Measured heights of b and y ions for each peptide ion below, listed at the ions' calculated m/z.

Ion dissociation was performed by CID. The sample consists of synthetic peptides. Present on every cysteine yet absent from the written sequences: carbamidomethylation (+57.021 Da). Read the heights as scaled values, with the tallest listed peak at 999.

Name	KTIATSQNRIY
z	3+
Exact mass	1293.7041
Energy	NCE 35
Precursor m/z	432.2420
|| m/z || intensidade || atribuição ||
|| 172.121 || 1 || b3++ ||
|| 182.081 || 999 || y1+ ||
|| 230.150 || 16 || b2+ ||
|| 258.163 || 24 || b5++ ||
|| 295.165 || 103 || y2+ ||
|| 301.679 || 56 || b6++ ||
|| 343.234 || 160 || b3+ ||
|| 422.730 || 26 || b8++ ||
|| 451.266 || 155 || y3+ ||
|| 476.746 || 73 || y8++ ||
|| 515.319 || 253 || b5+ ||
|| 533.288 || 32 || y9++ ||
|| 565.309 || 752 || y4+ ||
|| 602.351 || 148 || b6+ ||
|| 693.368 || 148 || y5+ ||
|| 730.409 || 29 || b7+ ||
|| 780.400 || 22 || y6+ ||
|| 844.452 || 1 || b8+ ||
|| 881.448 || 1 || y7+ ||
|| 952.485 || 1 || y8+ ||

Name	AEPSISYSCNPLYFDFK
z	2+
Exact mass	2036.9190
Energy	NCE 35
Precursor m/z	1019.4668
|| m/z || intensidade || atribuição ||
|| 294.181 || 107 || y2+ ||
|| 298.140 || 21 || b3+ ||
|| 385.172 || 59 || b4+ ||
|| 409.208 || 238 || y3+ ||
|| 498.256 || 91 || b5+ ||
|| 522.263 || 12 || y8++ ||
|| 556.277 || 759 || y4+ ||
|| 585.288 || 85 || b6+ ||
|| 602.279 || 5 || y9++ ||
|| 719.340 || 502 || y5+ ||
|| 727.326 || 16 || y11++ ||
|| 748.351 || 149 || b7+ ||
|| 827.385 || 64 || y13++ ||
|| 832.424 || 44 || y6+ ||
|| 835.383 || 106 || b8+ ||
|| 870.901 || 8 || y14++ ||
|| 929.477 || 688 || y7+ ||
|| 983.948 || 54 || y16++ ||
|| 995.414 || 115 || b9+ ||
|| 1043.520 || 364 || y8+ ||
|| 1109.457 || 208 || b10+ ||
|| 1203.550 || 429 || y9+ ||
|| 1206.510 || 18 || b11+ ||
|| 1290.582 || 999 || y10+ ||
|| 1319.594 || 206 || b12+ ||
|| 1453.646 || 434 || y11+ ||
|| 1482.657 || 401 || b13+ ||
|| 1540.678 || 975 || y12+ ||
|| 1629.725 || 164 || b14+ ||
|| 1653.762 || 75 || y13+ ||
|| 1740.794 || 33 || y14+ ||
|| 1744.752 || 118 || b15+ ||
|| 1837.847 || 40 || y15+ ||
|| 1891.821 || 33 || b16+ ||

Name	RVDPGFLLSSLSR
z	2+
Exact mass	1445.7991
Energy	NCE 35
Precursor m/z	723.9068
|| m/z || intensidade || atribuição ||
|| 256.177 || 10 || b2+ ||
|| 262.151 || 1 || y2+ ||
|| 371.204 || 453 || b3+ ||
|| 375.235 || 3 || y3+ ||
|| 388.237 || 1 || y7++ ||
|| 393.219 || 4 || b7++ ||
|| 449.761 || 2 || b8++ ||
|| 462.267 || 4 || y4+ ||
|| 468.257 || 1 || b4+ ||
|| 490.282 || 2 || y9++ ||
|| 493.277 || 1 || b9++ ||
|| 525.278 || 4 || b5+ ||
|| 549.299 || 6 || y5+ ||
|| 593.335 || 3 || b11++ ||
|| 596.322 || 4 || y11++ ||
|| 662.383 || 6 || y6+ ||
|| 672.346 || 10 || b6+ ||
|| 775.467 || 8 || y7+ ||
|| 785.430 || 18 || b7+ ||
|| 898.515 || 17 || b8+ ||
|| 922.536 || 3 || y8+ ||
|| 979.557 || 3 || y9+ ||
|| 985.547 || 7 || b9+ ||
|| 1072.579 || 6 || b10+ ||
|| 1076.610 || 999 || y10+ ||
|| 1185.663 || 11 || b11+ ||
|| 1191.637 || 12 || y11+ ||
|| 1272.695 || 20 || b12+ ||
|| 1290.705 || 15 || y12+ ||

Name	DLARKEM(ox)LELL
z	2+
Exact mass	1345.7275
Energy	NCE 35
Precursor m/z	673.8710
|| m/z || intensidade || atribuição ||
|| 229.118 || 106 || b2+ ||
|| 245.186 || 45 || y2+ ||
|| 300.155 || 44 || b3+ ||
|| 357.201 || 22 || b6++ ||
|| 374.229 || 22 || y3+ ||
|| 430.718 || 84 || b7++ ||
|| 446.246 || 16 || y7++ ||
|| 456.257 || 122 || b4+ ||
|| 487.260 || 160 || b8++ ||
|| 487.313 || 160 || y4+ ||
|| 524.297 || 117 || y8++ ||
|| 551.782 || 590 || b9++ ||
|| 559.816 || 106 || y9++ ||
|| 584.352 || 279 || b5+ ||
|| 608.324 || 999 || b10++ ||
|| 616.358 || 513 || y10++ ||
|| 634.348 || 50 || y5+ ||
|| 713.394 || 124 || b6+ ||
|| 763.391 || 12 || y6+ ||
|| 860.429 || 114 || b7+ ||
|| 891.486 || 36 || y7+ ||
|| 973.514 || 156 || b8+ ||
|| 1047.587 || 11 || y8+ ||
|| 1102.556 || 138 || b9+ ||
|| 1118.624 || 15 || y9+ ||
|| 1215.640 || 6 || b10+ ||

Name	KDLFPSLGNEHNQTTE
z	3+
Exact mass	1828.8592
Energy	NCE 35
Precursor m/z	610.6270
|| m/z || intensidade || atribuição ||
|| 244.129 || 3 || b2+ ||
|| 249.108 || 68 || y2+ ||
|| 252.644 || 1 || b4++ ||
|| 301.171 || 1 || b5++ ||
|| 344.687 || 2 || b6++ ||
|| 350.156 || 24 || y3+ ||
|| 357.213 || 5 || b3+ ||
|| 365.162 || 1 || y6++ ||
|| 401.229 || 3 || b7++ ||
|| 429.683 || 24 || y7++ ||
|| 429.740 || 24 || b8++ ||
|| 478.214 || 11 || y4+ ||
|| 486.704 || 12 || y8++ ||
|| 486.761 || 12 || b9++ ||
|| 504.282 || 24 || b4+ ||
|| 515.215 || 13 || y9++ ||
|| 551.282 || 15 || b10++ ||
|| 571.757 || 7 || y10++ ||
|| 592.257 || 25 || y5+ ||
|| 601.334 || 13 || b5+ ||
|| 615.273 || 1 || y11++ ||
|| 619.812 || 12 || b11++ ||
|| 663.800 || 36 || y12++ ||
|| 676.833 || 20 || b12++ ||
|| 688.366 || 9 || b6+ ||
|| 729.316 || 17 || y6+ ||
|| 737.334 || 8 || y13++ ||
|| 740.863 || 109 || b13++ ||
|| 791.386 || 548 || b14++ ||
|| 793.876 || 11 || y14++ ||
|| 801.451 || 17 || b7+ ||
|| 841.910 || 999 || b15++ ||
|| 851.389 || 34 || y15++ ||
|| 858.359 || 13 || y7+ ||
|| 858.472 || 13 || b8+ ||
|| 972.402 || 15 || y8+ ||
|| 972.515 || 15 || b9+ ||
|| 1029.423 || 5 || y9+ ||
|| 1101.557 || 1 || b10+ ||
|| 1238.616 || 1 || b11+ ||
|| 1326.592 || 1 || y12+ ||
|| 1352.659 || 1 || b12+ ||

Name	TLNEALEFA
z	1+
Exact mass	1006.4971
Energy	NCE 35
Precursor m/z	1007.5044
|| m/z || intensidade || atribuição ||
|| 329.182 || 4 || b3+ ||
|| 366.166 || 6 || y3+ ||
|| 458.225 || 18 || b4+ ||
|| 479.250 || 33 || y4+ ||
|| 529.262 || 78 || b5+ ||
|| 550.287 || 16 || y5+ ||
|| 642.346 || 156 || b6+ ||
|| 679.330 || 14 || y6+ ||
|| 771.388 || 646 || b7+ ||
|| 793.373 || 44 || y7+ ||
|| 918.457 || 999 || b8+ ||

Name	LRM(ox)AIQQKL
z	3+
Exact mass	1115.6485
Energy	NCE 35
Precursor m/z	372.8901
|| m/z || intensidade || atribuição ||
|| 130.602 || 2 || y2++ ||
|| 132.102 || 21 || y1+ ||
|| 135.600 || 1 || b2++ ||
|| 194.631 || 7 || y3++ ||
|| 209.118 || 18 || b3++ ||
|| 258.661 || 126 || y4++ ||
|| 260.197 || 34 || y2+ ||
|| 301.178 || 788 || b5++ ||
|| 315.203 || 45 || y5++ ||
|| 365.207 || 6 || b6++ ||
|| 388.255 || 167 || y3+ ||
|| 417.228 || 44 || b3+ ||
|| 424.239 || 17 || y7++ ||
|| 429.237 || 21 || b7++ ||
|| 488.265 || 416 || b4+ ||
|| 502.289 || 51 || y8++ ||
|| 516.314 || 999 || y4+ ||
|| 601.349 || 103 || b5+ ||
|| 629.398 || 18 || y5+ ||
|| 700.435 || 1 || y6+ ||
|| 729.408 || 11 || b6+ ||
|| 857.466 || 12 || b7+ ||

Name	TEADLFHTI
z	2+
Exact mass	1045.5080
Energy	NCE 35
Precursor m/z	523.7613
|| m/z || intensidade || atribuição ||
|| 231.098 || 481 || b2+ ||
|| 233.150 || 96 || y2+ ||
|| 259.142 || 3 || y4++ ||
|| 302.135 || 87 || b3+ ||
|| 315.684 || 9 || y5++ ||
|| 370.208 || 118 || y3+ ||
|| 373.198 || 12 || y6++ ||
|| 408.716 || 23 || y7++ ||
|| 417.162 || 141 || b4+ ||
|| 458.214 || 448 || b8++ ||
|| 473.237 || 31 || y8++ ||
|| 517.277 || 138 || y4+ ||
|| 530.246 || 11 || b5+ ||
|| 630.361 || 118 || y5+ ||
|| 677.314 || 72 || b6+ ||
|| 745.388 || 198 || y6+ ||
|| 814.373 || 93 || b7+ ||
|| 816.425 || 999 || y7+ ||
|| 915.421 || 102 || b8+ ||
|| 945.468 || 5 || y8+ ||

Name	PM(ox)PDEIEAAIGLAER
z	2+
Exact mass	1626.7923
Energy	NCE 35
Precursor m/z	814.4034
|| m/z || intensidade || atribuição ||
|| 245.095 || 103 || b2+ ||
|| 304.162 || 8 || y2+ ||
|| 342.148 || 24 || b3+ ||
|| 365.216 || 1 || y7++ ||
|| 375.199 || 37 || y3+ ||
|| 457.175 || 37 || b4+ ||
|| 465.256 || 1 || y9++ ||
|| 488.283 || 32 || y4+ ||
|| 545.304 || 189 || y5+ ||
|| 586.218 || 43 || b5+ ||
|| 586.320 || 43 || y11++ ||
|| 658.388 || 103 || y6+ ||
|| 692.359 || 163 || y13++ ||
|| 699.302 || 54 || b6+ ||
|| 729.425 || 109 || y7+ ||
|| 765.877 || 38 || y14++ ||
|| 800.462 || 90 || y8+ ||
|| 828.344 || 31 || b7+ ||
|| 899.382 || 35 || b8+ ||
|| 929.505 || 233 || y9+ ||
|| 970.419 || 47 || b9+ ||
|| 1042.589 || 137 || y10+ ||
|| 1083.503 || 67 || b10+ ||
|| 1140.524 || 16 || b11+ ||
|| 1171.632 || 90 || y11+ ||
|| 1253.608 || 25 || b12+ ||
|| 1286.659 || 20 || y12+ ||
|| 1324.645 || 7 || b13+ ||
|| 1383.711 || 999 || y13+ ||
|| 1453.688 || 14 || b14+ ||
|| 1530.747 || 2 || y14+ ||